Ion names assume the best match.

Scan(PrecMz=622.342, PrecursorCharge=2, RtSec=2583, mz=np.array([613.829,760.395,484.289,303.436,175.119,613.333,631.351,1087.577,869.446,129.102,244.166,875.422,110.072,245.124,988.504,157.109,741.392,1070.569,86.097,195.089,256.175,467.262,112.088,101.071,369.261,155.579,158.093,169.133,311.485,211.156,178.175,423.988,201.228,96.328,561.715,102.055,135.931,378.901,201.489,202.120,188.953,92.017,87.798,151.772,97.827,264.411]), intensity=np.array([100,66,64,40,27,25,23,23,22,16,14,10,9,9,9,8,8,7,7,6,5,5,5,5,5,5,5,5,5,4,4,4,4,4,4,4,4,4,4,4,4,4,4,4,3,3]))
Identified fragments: 175.119: y1; 631.351: y5; 760.395: y6; 875.422: y7; 988.504: y8; 1087.577: y9; 256.175: b2; 369.261: b3; 484.289: b4; 613.333: b5; 741.392: b6; 869.446: b7; 157.109: y1-H2O; 158.093: y1-NH3; 245.124: y2-NH3; 467.262: b4-NH3; 613.829: precursor-NH3 2+; 86.097: imm L/I; 101.071: imm Q; 102.055: imm E; 112.088: imm R-NH3
Proposed peptide: RVIDEQQISR - near certain
Mods: none
Calculated monoisotopic mass: 1242.6680 Da
Matched intensity: 72%
Source protein: DNA helicase (Dvir\GJ10883, B4M466)
Residues: 1077-1086
Observed mass: 1242.669 Da
Order taken from the database: I8-S9

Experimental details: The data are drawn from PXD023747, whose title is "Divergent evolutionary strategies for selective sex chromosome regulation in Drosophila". The sample derives from Drosophila virilis. The study asks how the dosage compensation complex selects X-chromosome binding sites in Drosophila virilis compared with D. melanogaster. FLAG-tagged virilis MSL2 was affinity-purified and its interacting proteins identified by label-free mass spectrometry against FLAG-only control pull-downs, with 4 biological replicates each. Recorded for this sample: treatment: FLAG-only control pull-down; extract: anti-FLAG affinity purification, on-bead tryptic digest. Digestion: trypsin. Acquired on Q Exactive HF with HCD.